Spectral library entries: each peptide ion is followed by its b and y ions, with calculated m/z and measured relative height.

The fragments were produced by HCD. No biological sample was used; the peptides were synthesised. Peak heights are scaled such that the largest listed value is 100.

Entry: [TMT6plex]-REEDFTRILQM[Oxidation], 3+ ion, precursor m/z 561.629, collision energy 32
  (166.053, 18.99) y1+
  (193.639, 3.00) b1++
  (258.161, 5.00) b2++
  (294.112, 3.00) y2+
  (322.682, 13.00) b3++
  (380.195, 100.00) b4++
  (407.196, 1.00) y3+
  (453.730, 4.00) b5++
  (504.253, 3.00) b6++
  (520.280, 1.00) y4+
  (582.304, 9.00) b7++
  (638.846, 4.00) b8++
  (695.388, 15.00) b9++
  (759.417, 24.00) b10++
  (777.429, 4.00) y6+
  (924.497, 17.00) y7+
  (1039.524, 2.00) y8+

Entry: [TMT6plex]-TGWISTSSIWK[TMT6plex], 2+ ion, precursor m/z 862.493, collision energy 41
  (331.218, 39.99) b1+
  (376.276, 77.98) y1+
  (388.239, 77.00) b2+
  (562.355, 73.00) y2+
  (574.319, 100.00) b3+
  (675.439, 13.00) y3+
  (687.403, 39.99) b4+
  (762.471, 13.00) y4+
  (774.435, 24.00) b5+
  (849.503, 13.00) y5+
  (875.482, 14.00) b6+
  (950.551, 11.00) y6+
  (962.514, 20.00) b7+
  (1037.583, 18.99) y7+
  (1049.547, 22.00) b8+
  (1150.667, 5.00) y8+
  (1162.631, 5.00) b9+
  (1348.710, 2.00) b10+
  (1393.768, 2.00) y10+

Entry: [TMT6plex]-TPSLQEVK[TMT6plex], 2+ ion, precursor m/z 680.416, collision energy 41
  (331.218, 100.00) b1+
  (376.276, 95.02) y1+
  (475.344, 56.98) y2+
  (515.303, 28.00) b3+
  (604.387, 40.99) y3+
  (628.387, 18.99) b4+
  (732.445, 34.01) y4+
  (756.445, 22.00) b5+
  (845.529, 16.00) y5+
  (885.488, 33.01) b6+
  (932.561, 18.01) y6+
  (984.556, 8.00) b7+
  (1029.614, 70.02) y7+

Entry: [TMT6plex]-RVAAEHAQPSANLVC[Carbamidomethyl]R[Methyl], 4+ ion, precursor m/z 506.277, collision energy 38
  (189.135, 13.00) y1+
  (193.639, 1.00) b1++
  (298.510, 14.00) b6+++
  (314.211, 2.00) b4++
  (322.189, 5.00) b7+++
  (349.165, 17.00) y2+
  (364.875, 32.01) b8+++
  (378.732, 41.99) b5++
  (397.226, 2.00) b9+++
  (426.237, 2.00) b10+++
  (447.261, 100.00) b6++
  (448.234, 30.00) y3+
  (465.745, 8.00) y8++
  (482.780, 75.98) b7++
  (546.809, 74.02) b8++
  (561.318, 16.00) y4+
  (565.293, 1.00) y10++
  (595.336, 2.00) b9++
  (638.852, 6.00) b10++
  (674.370, 3.00) b11++
  (675.361, 22.00) y5+
  (731.392, 7.00) b12++
  (746.398, 18.01) y6+
  (756.457, 12.00) b5+
  (833.430, 15.00) y7+
  (893.515, 2.00) b6+
  (930.483, 23.00) y8+
  (964.553, 3.00) b7+
  (1092.611, 1.00) b8+

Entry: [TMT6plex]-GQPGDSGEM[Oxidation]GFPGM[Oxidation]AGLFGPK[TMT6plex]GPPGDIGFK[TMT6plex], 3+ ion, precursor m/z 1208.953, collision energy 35
  (287.192, 24.00) b1+
  (376.276, 30.00) y1+
  (415.250, 91.02) b2+
  (523.344, 11.00) y2+
  (530.305, 9.00) y8++
  (569.324, 8.00) b4+
  (580.366, 34.01) y3+
  (684.351, 100.00) b5+
  (693.450, 87.01) y4+
  (737.445, 4.00) y10++
  (771.383, 13.00) b6+
  (785.971, 45.00) y11++
  (808.477, 8.00) y5+
  (814.482, 60.01) y12++
  (828.405, 8.00) b7+
  (865.498, 7.00) y6+
  (888.016, 28.00) y13++
  (944.558, 10.00) y14++
  (957.448, 25.00) b8+
  (962.551, 27.00) y7+
  (973.069, 18.01) y15++
  (1008.588, 16.00) y16++
  (1059.604, 58.98) y8+
  (1104.483, 7.00) b9+
  (1116.625, 52.98) y9+
  (1159.143, 10.00) y19++
  (1161.504, 9.00) b10+
  (1255.116, 3.00) b21++
  (1308.573, 37.99) b11+
  (1473.883, 5.00) y10+
  (1570.936, 8.00) y11+
  (1627.957, 11.00) y12+
  (1775.026, 3.00) y13+

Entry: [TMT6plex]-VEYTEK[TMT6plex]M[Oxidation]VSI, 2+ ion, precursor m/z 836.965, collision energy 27
  (219.134, 1.37) y2+
  (329.239, 42.46) b1+
  (458.281, 36.99) b2+
  (465.238, 1.37) y4+
  (604.850, 21.92) b6++
  (621.345, 13.70) b3+
  (678.368, 32.89) b7++
  (722.392, 6.85) b4+
  (727.902, 100.00) b8++
  (771.418, 58.89) b9++
  (822.496, 15.06) y5+
  (851.435, 15.06) b5+
  (951.538, 4.11) y6+
  (1052.586, 6.85) y7+
  (1208.693, 1.37) b6+
  (1215.649, 10.96) y8+
  (1344.692, 10.96) y9+
  (1454.797, 4.11) b8+

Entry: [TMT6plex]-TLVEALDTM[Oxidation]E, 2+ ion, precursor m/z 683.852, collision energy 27
  (148.060, 3.16) y1+
  (295.096, 49.46) y2+
  (396.144, 25.27) y3+
  (444.302, 5.26) b2+
  (511.170, 9.47) y4+
  (543.370, 17.90) b3+
  (624.255, 2.11) y5+
  (672.413, 35.79) b4+
  (743.450, 82.13) b5+
  (856.534, 74.76) b6+
  (971.561, 100.00) b7+
  (1072.609, 49.46) b8+
  (1219.644, 3.16) b9+

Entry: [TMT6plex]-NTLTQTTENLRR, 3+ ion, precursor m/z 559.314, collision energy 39
  (166.114, 2.00) y2++
  (175.119, 79.00) y1+
  (222.656, 3.00) y3++
  (279.677, 43.99) y4++
  (331.220, 3.00) y2+
  (344.213, 21.00) b1+
  (394.722, 9.00) y6++
  (445.261, 100.00) b2+
  (509.275, 6.00) y8++
  (558.347, 79.00) y4+
  (559.799, 14.00) y9++
  (616.341, 7.00) y10++
  (659.393, 37.01) b4+
  (666.865, 9.00) y11++
  (687.390, 6.00) y5+
  (751.412, 21.00) b11++
  (787.451, 15.00) b5+
  (788.437, 11.00) y6+
  (888.499, 4.00) b6+
  (889.485, 7.00) y7+
  (989.547, 1.00) b7+
  (1017.544, 2.00) y8+
  (1118.591, 3.00) y9+

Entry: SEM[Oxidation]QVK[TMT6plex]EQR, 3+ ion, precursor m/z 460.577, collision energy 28
  (175.119, 5.00) y1+
  (217.082, 20.00) b2+
  (303.178, 11.00) y2+
  (364.117, 5.00) b3+
  (395.243, 40.99) y4++
  (432.220, 11.00) y3+
  (444.777, 31.01) y5++
  (474.755, 3.00) b6++
  (492.176, 3.00) b4+
  (508.806, 52.98) y6++
  (582.324, 100.00) y7++
  (591.244, 2.00) b5+
  (646.845, 4.00) y8++

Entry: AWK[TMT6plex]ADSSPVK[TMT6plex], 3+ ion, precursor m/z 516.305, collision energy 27
  (258.124, 13.00) b2+
  (286.702, 79.98) y3++
  (308.194, 14.00) b3++
  (330.218, 14.00) y4++
  (376.276, 40.99) y1+
  (401.226, 11.00) b5++
  (444.742, 8.00) b6++
  (475.344, 17.00) y2+
  (488.258, 10.00) b7++
  (572.397, 100.00) y3+
  (615.382, 15.00) b3+
  (645.395, 23.00) y8++
  (659.429, 14.00) y4+
  (686.419, 5.00) b4+
  (746.461, 17.00) y5+
  (801.446, 12.00) b5+
  (861.488, 7.00) y6+
  (888.478, 7.00) b6+
  (975.510, 17.00) b7+